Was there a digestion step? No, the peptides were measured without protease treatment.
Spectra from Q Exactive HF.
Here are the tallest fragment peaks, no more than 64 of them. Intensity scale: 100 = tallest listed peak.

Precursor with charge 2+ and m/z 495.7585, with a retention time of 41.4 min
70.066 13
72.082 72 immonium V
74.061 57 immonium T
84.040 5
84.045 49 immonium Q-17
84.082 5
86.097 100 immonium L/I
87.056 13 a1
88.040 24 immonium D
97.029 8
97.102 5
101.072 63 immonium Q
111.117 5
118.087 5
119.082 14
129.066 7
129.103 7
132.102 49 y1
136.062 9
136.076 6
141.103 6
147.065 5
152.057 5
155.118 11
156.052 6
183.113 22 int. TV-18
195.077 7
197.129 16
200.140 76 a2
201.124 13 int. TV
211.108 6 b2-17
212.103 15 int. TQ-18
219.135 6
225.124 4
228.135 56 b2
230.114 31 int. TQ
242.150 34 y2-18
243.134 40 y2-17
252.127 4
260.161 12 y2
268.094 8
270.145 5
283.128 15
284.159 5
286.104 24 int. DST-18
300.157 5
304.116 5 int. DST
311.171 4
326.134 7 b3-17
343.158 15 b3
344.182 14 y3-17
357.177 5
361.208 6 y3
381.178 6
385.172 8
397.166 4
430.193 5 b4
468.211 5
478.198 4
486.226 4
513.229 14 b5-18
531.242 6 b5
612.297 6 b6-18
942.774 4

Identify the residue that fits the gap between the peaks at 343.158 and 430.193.
The gap equals 87.035 and corresponds to serine (S), which has a residue mass of 87.032.

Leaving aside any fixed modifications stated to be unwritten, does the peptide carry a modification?
No.

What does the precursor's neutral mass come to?
989.502 Da, the result of (m/z minus 1.00728) times 2.

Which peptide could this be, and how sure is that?
NLDSTVTQL (confidence 99%)

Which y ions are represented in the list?
y1, y2 and y3.

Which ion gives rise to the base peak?
m/z 86.097 is labelled immonium L/I, which refers to the immonium ion of leucine or isoleucine.